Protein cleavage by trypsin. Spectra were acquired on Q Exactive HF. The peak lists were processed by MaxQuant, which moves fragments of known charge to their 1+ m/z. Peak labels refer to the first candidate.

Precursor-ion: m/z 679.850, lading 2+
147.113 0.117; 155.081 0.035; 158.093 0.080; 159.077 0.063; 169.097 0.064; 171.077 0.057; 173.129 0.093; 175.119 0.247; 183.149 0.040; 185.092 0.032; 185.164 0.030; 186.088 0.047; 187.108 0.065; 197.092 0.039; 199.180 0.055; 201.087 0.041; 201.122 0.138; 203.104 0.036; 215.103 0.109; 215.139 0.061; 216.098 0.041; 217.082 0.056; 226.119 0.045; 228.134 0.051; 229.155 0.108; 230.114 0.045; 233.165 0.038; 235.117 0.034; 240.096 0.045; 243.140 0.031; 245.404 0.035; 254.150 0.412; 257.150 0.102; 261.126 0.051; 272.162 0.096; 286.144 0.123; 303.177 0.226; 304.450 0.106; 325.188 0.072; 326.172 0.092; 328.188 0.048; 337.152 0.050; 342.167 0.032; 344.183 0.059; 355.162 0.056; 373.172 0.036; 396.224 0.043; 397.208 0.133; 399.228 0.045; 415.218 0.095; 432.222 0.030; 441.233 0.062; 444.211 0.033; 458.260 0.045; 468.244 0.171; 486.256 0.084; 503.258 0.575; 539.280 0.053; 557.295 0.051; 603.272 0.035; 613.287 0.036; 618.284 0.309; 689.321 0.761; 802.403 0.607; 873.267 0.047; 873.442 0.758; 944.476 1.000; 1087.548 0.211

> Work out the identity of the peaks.
y1-NH3 (158.093), b2 (159.077), internal SL-CO (173.129), y1 (175.119), internal E(me)A-CO (187.108), internal E(me)A-H2O (197.092), internal AE (201.087), internal SL (201.122), internal E(me)A (215.103), internal LE(me)-CO (229.155), b3-H2O (254.150), internal LE(me) (257.150), b3 (272.162), y2 (303.177), internal SLE(me)-H2O (326.172), internal LE(me)A (328.188), internal SLE(me) (344.183), b4-H2O (397.208), b4 (415.218), y3 (432.222), a5 (458.260), b5-H2O (468.244), b5 (486.256), y4 (503.258), b6-H2O (539.280), b6 (557.295), y5 (618.284), y6 (689.321), y7 (802.403), y8 (873.442), y9 (944.476), y10 (1087.548)

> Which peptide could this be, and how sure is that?
#1 ASLE(me)AAIADAEQR | high

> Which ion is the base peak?
The identity of the m/z 944.476 peak is y9: the last 9 residues (AAIADAEQR), charge 1+.

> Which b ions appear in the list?
b2, b3, b4, b5 and b6.

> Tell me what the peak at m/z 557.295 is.
The ion b6 accounts for m/z 557.295: the first 6 residues (ASLEAA), charge 1+.